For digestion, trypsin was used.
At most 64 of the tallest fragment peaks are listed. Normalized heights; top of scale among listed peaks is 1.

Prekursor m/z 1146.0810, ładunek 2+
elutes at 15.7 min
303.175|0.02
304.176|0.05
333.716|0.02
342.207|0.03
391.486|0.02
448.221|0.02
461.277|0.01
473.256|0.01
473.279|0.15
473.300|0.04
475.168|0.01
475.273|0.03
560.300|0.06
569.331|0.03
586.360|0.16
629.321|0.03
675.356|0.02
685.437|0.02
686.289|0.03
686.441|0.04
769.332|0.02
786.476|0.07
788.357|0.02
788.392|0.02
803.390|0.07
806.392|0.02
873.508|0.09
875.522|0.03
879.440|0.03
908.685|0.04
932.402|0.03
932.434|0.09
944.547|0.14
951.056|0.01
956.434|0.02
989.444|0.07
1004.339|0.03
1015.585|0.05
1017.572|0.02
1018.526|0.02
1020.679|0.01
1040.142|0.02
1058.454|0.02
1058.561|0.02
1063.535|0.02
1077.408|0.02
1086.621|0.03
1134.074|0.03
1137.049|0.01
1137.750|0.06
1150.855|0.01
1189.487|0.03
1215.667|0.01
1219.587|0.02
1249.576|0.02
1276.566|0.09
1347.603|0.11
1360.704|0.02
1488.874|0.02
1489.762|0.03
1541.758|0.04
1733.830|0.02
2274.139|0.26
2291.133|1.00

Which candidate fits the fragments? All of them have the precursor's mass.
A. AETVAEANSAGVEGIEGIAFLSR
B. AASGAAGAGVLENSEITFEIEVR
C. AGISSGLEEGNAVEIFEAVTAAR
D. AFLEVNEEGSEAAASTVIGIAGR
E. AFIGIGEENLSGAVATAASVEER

Answer: D

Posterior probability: 99%
Fragment matches: 303.18 = y3, 473.28 = y5, 560.30 = b5, 569.33 = y6-NH3, 586.36 = y6, 685.44 = y7, 786.48 = y8, 803.39 = b7, 873.51 = y9, 932.43 = b8, 944.55 = y10, 989.44 = b9, 1015.59 = y11, 1058.45 = b10-H2O, 1086.62 = y12, 1137.05 = parent-H2O++, 1215.67 = y13, 1276.57 = b12, 1347.60 = b13, 2291.13 = parent